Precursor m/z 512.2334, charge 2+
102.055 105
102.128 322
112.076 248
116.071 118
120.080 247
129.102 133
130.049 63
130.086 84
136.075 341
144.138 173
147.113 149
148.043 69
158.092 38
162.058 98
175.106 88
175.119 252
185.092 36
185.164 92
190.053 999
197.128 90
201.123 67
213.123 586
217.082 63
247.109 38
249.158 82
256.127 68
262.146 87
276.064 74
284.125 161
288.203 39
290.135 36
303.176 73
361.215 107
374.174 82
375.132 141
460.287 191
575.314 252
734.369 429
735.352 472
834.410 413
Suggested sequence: [Acetyl]-M[Oxidation]VC[Carbamidomethyl]DVVSR
Posterior probability: 0.99
Formula: C40H70N12O15S2
Mass error: -0.2 ppm
Matched intensity: 41%
Bond coverage: 6 of 7
Protein: Guanine nucleotide-binding protein G(o) subunit alpha (GNAO1, P09471)
Protein positions: 106-113
Order taken from the database: V6-S7
Peak assignments: y1-NH3 158.092, a1 162.058, y1 175.119, b1 190.053, y3 361.215, int VC[Carbamidomethyl]D 375.132, y4 460.287, y5 575.314, y6 735.352, y7 834.410

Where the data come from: The analysed material came from Homo sapiens. Brain homogenized in SDS buffer, ultracentrifuged; pellet solubilized in formic acid; reduced, alkylated, trypsin digested; ERLIC (amine column) fractionation into ~26 fractions; nano C18 LC on Q Exactive, data-dependent HCD top10. Experimental condition: run type: fraction series; material: post-mortem brain tissue; clinical group: dementia; fraction: ERLIC fraction 10. The sample was digested using trypsin. The fragmentation method was HCD.